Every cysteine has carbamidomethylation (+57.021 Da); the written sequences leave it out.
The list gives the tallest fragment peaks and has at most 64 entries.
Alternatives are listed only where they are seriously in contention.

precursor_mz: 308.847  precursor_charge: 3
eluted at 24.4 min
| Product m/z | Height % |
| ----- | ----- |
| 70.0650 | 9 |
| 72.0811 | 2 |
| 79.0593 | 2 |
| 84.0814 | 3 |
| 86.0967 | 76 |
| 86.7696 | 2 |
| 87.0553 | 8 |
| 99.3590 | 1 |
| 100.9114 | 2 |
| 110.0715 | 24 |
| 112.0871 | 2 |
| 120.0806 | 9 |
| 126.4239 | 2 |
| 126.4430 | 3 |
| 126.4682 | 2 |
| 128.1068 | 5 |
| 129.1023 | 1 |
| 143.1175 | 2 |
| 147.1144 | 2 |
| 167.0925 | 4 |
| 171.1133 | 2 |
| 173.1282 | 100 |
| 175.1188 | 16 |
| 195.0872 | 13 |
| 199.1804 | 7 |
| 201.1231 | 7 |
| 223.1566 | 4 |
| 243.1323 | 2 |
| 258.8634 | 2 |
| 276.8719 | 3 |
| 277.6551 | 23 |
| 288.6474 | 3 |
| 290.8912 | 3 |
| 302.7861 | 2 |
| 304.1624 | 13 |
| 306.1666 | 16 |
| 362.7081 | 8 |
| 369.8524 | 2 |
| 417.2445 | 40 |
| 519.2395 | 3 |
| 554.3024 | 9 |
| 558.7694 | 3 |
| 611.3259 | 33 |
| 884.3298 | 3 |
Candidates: {"SLLGHLER": "near certain"}
Modified residues: none
Elemental formula: C40H69N13O12
Protein's organism: Sordaria macrospora
Neutral mass: 923.519 Da
Stretches of unproven order: S1-L2
Fragment matches: immonium L/I 86.10, immonium H 110.07, immonium R-NH3 112.09, int. LG-CO 143.12, int. GH-CO 167.09, int. LG 171.11, a2 173.13, y1 175.12, int. GH 195.09, b2 201.12, int. LE 243.13, y4^2 277.66, y2 304.16, y5^2 306.17, y6^2 362.71, y3 417.24, y4 554.30, y5 611.33

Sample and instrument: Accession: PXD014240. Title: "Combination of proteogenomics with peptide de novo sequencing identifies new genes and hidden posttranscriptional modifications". The sample analysed here came from Sordaria macrospora. Recorded for this sample: strain: R19027 (wild type); genotype: wild type; genome: PRJNA391581; material: mycelium; time: 7 days; medium: BMM liquid medium; method: trypsin digestion, pH 8. The digestion used trypsin.